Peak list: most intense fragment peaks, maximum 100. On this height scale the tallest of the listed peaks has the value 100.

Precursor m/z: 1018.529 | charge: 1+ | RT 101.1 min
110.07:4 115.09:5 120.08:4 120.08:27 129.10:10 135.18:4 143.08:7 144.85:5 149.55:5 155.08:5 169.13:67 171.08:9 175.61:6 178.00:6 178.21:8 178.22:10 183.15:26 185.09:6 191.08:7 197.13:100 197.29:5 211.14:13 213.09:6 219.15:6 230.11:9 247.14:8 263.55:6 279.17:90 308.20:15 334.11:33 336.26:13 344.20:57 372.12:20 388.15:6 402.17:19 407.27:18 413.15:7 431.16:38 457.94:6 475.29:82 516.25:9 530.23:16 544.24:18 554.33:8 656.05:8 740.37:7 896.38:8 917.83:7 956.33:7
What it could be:
1. SMDPLPVFL | 95%
Modified residues: none | Chemical formula: C48H75N9O13S | Monoisotopic mass: 1017.5205 Da | Intensity explained: 48% | Bond coverage: 4 of 8 | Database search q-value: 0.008
Assigned peaks: Imm-F (120.08); a2 (191.08); y2 (279.17); int PLP (308.20); b3 (334.11); int PVF (344.20); int PLPV (407.27); b4-H2O (413.15); b4 (431.16); y4 (475.29); a5 (516.25); b5 (544.24); int PLPVF (554.33); b7 (740.37)

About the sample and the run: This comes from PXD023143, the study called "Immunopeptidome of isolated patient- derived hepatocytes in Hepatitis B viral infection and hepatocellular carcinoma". The origin of the sample is Homo sapiens. Conditions of this sample: extract: HLA-I bound peptides (immunoprecipitation). Protease: none. Fragment spectra were generated by HCD and measured on Orbitrap Fusion Lumos.